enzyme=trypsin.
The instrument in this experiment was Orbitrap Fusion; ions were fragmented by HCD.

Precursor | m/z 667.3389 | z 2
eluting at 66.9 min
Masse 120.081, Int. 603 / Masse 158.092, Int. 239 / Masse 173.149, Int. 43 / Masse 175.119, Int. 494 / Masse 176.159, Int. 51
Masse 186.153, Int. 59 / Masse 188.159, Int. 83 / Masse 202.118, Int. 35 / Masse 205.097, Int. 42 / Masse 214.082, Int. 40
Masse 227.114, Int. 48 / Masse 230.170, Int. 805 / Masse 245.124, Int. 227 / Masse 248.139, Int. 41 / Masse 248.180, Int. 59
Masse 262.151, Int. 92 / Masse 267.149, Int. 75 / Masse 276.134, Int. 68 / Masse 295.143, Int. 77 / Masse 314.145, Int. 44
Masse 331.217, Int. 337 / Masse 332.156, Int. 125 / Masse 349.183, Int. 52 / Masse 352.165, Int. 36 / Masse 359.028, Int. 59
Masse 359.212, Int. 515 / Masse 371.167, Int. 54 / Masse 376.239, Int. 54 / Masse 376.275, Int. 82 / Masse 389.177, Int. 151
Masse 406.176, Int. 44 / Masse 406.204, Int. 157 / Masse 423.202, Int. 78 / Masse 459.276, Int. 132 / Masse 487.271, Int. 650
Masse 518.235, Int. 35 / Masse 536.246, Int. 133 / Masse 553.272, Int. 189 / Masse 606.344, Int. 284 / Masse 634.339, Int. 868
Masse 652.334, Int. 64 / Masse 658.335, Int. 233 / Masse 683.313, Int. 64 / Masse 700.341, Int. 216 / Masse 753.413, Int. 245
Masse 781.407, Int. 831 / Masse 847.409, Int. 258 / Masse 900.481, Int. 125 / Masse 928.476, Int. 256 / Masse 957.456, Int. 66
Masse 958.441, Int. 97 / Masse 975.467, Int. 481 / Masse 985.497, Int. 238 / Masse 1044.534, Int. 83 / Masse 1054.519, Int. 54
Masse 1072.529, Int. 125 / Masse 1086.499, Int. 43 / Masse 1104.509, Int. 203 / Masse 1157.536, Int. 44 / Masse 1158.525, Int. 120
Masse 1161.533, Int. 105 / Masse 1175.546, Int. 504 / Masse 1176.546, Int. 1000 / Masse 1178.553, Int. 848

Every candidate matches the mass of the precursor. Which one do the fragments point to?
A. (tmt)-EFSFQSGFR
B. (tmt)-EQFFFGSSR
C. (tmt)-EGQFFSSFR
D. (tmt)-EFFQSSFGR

Pick B, (tmt)-EQFFFGSSR. Matches (b and y ions) = 3 for A, 15 for B, 3 for C and 5 for D.

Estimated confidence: 0.99
Annotation: immonium F 120.081; y1-NH3 158.092; y1 175.119; internal-FG 205.097; tag ion 230.170; y2-NH3 245.124; internal-QF-CO 248.139; y2 262.151; internal-FF-CO 267.149; internal-QF 276.134; internal-FF 295.143; a1 331.217; y3-NH3 332.156; y3 349.183; internal-FFG 352.165; b1 359.212; y4-NH3 389.177; y4 406.204; internal-QFF 423.202; a2 459.276; b2 487.271; y5-NH3 536.246; y5 553.272; a3 606.344; b3 634.339; precursor-H2O++ 658.335; y6-NH3 683.313; y6 700.341; a4 753.413; b4 781.407; y7 847.409; a5 900.481; b5 928.476; y8-H2O 957.456; y8-NH3 958.441; y8 975.467; b6 985.497; a7 1044.534; b7-H2O 1054.519; b7 1072.529